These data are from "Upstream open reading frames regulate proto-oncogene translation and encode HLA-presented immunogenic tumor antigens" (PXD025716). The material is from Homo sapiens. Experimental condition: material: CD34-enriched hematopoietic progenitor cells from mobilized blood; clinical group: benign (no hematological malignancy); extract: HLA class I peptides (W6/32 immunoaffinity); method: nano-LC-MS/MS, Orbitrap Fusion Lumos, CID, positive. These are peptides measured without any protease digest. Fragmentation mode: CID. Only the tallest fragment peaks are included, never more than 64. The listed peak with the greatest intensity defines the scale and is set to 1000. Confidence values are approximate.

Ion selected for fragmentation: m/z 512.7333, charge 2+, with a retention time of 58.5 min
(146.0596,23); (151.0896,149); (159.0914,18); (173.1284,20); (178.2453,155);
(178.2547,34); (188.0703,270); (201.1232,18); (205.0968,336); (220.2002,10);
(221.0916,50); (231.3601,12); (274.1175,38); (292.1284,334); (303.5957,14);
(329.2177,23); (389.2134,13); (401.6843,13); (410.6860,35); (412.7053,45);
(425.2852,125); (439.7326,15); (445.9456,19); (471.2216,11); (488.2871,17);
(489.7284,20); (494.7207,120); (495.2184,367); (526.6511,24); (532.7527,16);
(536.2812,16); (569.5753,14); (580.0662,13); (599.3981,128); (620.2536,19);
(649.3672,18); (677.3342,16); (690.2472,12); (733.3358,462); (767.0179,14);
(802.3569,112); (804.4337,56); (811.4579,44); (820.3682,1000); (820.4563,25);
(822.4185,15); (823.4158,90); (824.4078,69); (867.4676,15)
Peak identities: 205.10 y_1 +W | 292.13 b_3 +FSG | 733.34 b_7 | 820.37 b_8 +S | 410.69 b_8^2 | 274.12 b_3-H2O | 802.36 b_8-H2O | 401.68 b_8-H2O^2 | 159.09 Imm-W
Ranking: {"FSGGRNNSW": "probable, 90%"}
PTMs: none
Chemical formula: C44H61N15O14
Error: -0.2 ppm
Matched intensity: 52%
Bonds covered: 3 of 8
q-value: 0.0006
Source protein: Uncharacterized protein CXorf58 (CXorf58, Q96LI9)
Location: 196-204
Species: Homo sapiens
Measured neutral mass: 1023.452 Da